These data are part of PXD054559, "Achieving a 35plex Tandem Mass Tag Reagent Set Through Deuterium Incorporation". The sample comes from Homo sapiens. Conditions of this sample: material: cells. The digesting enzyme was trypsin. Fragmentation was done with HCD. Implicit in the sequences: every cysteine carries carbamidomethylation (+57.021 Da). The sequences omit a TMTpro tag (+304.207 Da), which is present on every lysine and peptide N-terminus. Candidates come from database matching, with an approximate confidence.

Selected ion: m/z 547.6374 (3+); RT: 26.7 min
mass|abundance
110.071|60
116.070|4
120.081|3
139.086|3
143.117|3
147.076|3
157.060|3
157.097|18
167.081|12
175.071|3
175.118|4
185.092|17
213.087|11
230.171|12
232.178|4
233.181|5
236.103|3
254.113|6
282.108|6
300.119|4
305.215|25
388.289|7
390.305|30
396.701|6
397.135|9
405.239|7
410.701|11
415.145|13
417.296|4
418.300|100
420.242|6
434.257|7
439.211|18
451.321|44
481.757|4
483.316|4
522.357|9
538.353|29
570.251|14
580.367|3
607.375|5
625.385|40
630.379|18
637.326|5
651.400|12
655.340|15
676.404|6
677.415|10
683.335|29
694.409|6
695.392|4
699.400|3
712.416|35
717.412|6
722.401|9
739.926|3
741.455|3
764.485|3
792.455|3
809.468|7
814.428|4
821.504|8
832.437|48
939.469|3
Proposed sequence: IPDSDPSSSK
Estimated confidence: very strong, 99%
Modifications: only the fixed ones
Error: -0.6 ppm
Explained intensity: 61%
Backbone bonds with an ion: 8 of 9
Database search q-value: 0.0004
Species: Homo sapiens
Matched peaks: int. SS-CO at 147.076, int. SS-H2O at 157.060, int. PS-CO at 157.097, int. PS-H2O at 167.081, int. SS at 175.071, int. PS at 185.092, int. PD at 213.087, int. PDS-H2O at 282.108, int. PDS at 300.119, tag ion at 305.215, a1 at 390.305, y5^2 at 405.239, int. PDSD at 415.145, b1 at 418.300, y1 at 451.321, y2 at 538.353, y3-H2O at 607.375, y3 at 625.385, b3 at 630.379, y4-H2O at 694.409, y4-NH3 at 695.392, b4-H2O at 699.400, y4 at 712.416, b4 at 717.412, y5 at 809.468, b5-H2O at 814.428, b5 at 832.437